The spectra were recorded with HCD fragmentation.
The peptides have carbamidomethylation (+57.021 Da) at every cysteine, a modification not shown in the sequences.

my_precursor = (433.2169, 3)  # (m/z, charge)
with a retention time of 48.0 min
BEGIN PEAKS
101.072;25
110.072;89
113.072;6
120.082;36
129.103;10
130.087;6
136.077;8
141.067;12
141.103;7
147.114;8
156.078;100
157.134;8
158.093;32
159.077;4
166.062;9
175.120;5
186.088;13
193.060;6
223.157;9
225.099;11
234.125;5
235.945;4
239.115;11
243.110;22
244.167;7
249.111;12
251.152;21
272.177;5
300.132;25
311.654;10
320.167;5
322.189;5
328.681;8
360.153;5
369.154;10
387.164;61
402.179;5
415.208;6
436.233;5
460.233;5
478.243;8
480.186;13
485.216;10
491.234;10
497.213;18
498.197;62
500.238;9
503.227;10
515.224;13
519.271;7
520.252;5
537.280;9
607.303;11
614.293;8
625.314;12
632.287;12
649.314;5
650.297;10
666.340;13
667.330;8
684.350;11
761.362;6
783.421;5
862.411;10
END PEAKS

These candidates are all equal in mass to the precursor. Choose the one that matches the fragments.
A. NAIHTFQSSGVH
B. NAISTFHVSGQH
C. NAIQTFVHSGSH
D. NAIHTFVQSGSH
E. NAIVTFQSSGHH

D
Compare the matched b and y ions: 9 for A, 3 for B, 6 for C, 14 for D and 3 for E.

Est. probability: 99%
Peaks accounted for:
ion	m/z
y1	156.078
y2	243.110
y3	300.132
y4	387.164
y5	515.224
y6	614.293
y7	761.362
y8	862.411
y9++	500.238
b2	186.088
b4	436.233
b5	537.280
b6	684.350
b7	783.421
y2-H2O	225.099
y4-H2O	369.154
y5-H2O	497.213
y5-NH3	498.197
y5-H2O++	249.111
y9-H2O++	491.234
b5-H2O	519.271
b5-NH3	520.252
b6-H2O	666.340
b6-NH3	667.330
a2	158.093
int IH-CO	223.157
int HT	239.115
int IH	251.152
int AIH	322.189
int QSGS	360.153
immonium Q	101.072
immonium H	110.072
immonium F	120.082